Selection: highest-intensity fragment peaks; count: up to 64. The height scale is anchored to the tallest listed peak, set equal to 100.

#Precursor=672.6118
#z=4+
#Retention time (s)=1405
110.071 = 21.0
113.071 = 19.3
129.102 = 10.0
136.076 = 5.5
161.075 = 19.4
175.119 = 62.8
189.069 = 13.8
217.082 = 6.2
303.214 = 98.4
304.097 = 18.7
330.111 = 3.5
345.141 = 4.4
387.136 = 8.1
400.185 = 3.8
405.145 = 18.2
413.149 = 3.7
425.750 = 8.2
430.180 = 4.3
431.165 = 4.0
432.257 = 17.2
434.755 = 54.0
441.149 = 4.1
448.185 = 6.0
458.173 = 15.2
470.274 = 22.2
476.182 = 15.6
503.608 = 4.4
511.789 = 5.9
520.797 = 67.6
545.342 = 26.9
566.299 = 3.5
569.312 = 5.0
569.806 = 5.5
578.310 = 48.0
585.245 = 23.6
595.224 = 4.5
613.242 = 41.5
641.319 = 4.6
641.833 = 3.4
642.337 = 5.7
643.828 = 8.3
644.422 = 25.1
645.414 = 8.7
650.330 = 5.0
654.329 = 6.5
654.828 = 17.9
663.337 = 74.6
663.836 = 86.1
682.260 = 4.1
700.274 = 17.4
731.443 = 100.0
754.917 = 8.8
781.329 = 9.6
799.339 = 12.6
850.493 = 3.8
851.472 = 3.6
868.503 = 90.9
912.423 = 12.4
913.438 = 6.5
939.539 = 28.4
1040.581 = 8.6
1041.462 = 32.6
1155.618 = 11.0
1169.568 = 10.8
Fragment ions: 110.071 is imm(H), 136.076 is imm(Y), 175.119 is y1, 303.214 is y2, 503.608 is y13^3, 754.917 is y13^2
Likeliest peptide: INIDDKAFVYPQGITSKDEHLKR
Probability correct: 45%
Neutral mass: 2686.418 Da

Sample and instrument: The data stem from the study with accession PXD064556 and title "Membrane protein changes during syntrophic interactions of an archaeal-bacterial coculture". Species in the dataset: Nitratidesulfovibrio vulgaris str. Hildenborough and Methanococcus maripaludis S2. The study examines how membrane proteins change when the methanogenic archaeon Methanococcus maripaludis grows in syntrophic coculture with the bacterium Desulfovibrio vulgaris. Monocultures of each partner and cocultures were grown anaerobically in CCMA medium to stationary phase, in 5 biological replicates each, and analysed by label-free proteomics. The sample: treatment: monoculture; material: whole cells; medium: CCMA medium, anaerobic, 37 °C; time: stationary phase. The protein sample was treated with trypsin for digestion. Fragmentation: HCD; instrument: Orbitrap Exploris 480.